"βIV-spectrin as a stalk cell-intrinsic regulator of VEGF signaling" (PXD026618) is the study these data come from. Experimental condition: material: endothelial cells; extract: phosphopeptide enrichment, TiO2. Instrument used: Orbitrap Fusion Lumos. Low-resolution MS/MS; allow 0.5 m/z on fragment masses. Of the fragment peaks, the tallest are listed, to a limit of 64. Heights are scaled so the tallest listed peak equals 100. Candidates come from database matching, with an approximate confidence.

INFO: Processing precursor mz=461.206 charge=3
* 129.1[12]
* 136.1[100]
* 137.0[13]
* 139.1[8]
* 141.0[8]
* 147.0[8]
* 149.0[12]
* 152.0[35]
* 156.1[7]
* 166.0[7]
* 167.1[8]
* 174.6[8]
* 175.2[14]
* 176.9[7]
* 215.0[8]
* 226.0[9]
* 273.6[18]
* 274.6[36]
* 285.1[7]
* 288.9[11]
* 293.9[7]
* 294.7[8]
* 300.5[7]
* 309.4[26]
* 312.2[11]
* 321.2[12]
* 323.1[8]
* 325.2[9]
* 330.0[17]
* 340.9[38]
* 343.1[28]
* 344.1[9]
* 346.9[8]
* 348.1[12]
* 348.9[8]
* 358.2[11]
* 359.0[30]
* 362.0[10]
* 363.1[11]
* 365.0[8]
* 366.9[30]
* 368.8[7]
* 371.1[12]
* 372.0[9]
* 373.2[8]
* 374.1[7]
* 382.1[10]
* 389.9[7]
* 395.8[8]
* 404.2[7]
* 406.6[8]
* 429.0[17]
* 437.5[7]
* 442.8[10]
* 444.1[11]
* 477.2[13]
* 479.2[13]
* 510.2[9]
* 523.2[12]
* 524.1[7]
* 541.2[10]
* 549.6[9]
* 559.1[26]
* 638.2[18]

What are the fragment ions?
175.2 y1, 343.1 y3, 444.1 y4, 541.2 y5, 638.2 y6, 523.2 y5-18, 167.1 b2-98, 479.2 b5-98, 293.9 a3

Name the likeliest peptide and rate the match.
S(ph)PGRVS(ph)PPTPAR
Reliability: 98%